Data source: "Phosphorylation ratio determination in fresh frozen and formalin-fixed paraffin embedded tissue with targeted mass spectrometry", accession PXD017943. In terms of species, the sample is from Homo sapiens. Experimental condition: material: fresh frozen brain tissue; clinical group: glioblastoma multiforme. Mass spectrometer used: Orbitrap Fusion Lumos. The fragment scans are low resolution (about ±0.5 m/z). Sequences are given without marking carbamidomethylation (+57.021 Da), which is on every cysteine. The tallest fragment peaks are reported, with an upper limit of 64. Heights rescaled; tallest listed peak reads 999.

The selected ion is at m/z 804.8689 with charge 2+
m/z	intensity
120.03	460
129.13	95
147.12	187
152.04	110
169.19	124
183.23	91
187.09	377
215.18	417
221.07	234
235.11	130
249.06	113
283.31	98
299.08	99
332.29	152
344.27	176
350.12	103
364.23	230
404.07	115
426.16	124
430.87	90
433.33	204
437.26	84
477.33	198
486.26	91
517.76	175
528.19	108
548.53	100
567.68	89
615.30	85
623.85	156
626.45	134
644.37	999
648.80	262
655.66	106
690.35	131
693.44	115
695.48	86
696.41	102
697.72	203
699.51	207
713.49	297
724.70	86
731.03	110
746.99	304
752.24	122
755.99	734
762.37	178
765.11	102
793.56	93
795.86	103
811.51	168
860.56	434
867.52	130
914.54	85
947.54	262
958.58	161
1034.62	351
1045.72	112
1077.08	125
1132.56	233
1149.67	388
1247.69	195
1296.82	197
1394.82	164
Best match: LTFDSSFS[Phospho]PNTGKK
Match confidence: 99%
Theoretical neutral mass: 1607.7233 Da
Precursor error: -0.0 ppm
Intensity explained: 58%
Organism: Homo sapiens
Observed mass: 1607.723 Da
Residues the ladder does not order: L1-T2, P9-N10, G12-K13
Annotation: 120.03 [imm. F] | 129.13 [y(1)-18] | 147.12 [y(1)] | 187.09 [a(2)] | 215.18 [b(2)] | 332.29 [y(3)] | 344.27 [b(3)-18] | 430.87 [y(8)-98^2] | 433.33 [y(4)] | 477.33 [b(4)] | 626.45 [y(6)-18] | 644.37 [y(6)] | 699.51 [y(13)-98^2] | 713.49 [y(7)-98] | 755.99 [parent-98^2] | 795.86 [parent-18^2] | 811.51 [y(7)] | 860.56 [y(8)-98] | 867.52 [b(8)-98] | 947.54 [y(9)-98] | 958.58 [y(8)] | 1034.62 [y(10)-98] | 1132.56 [y(10)] | 1149.67 [y(11)-98] | 1247.69 [y(11)]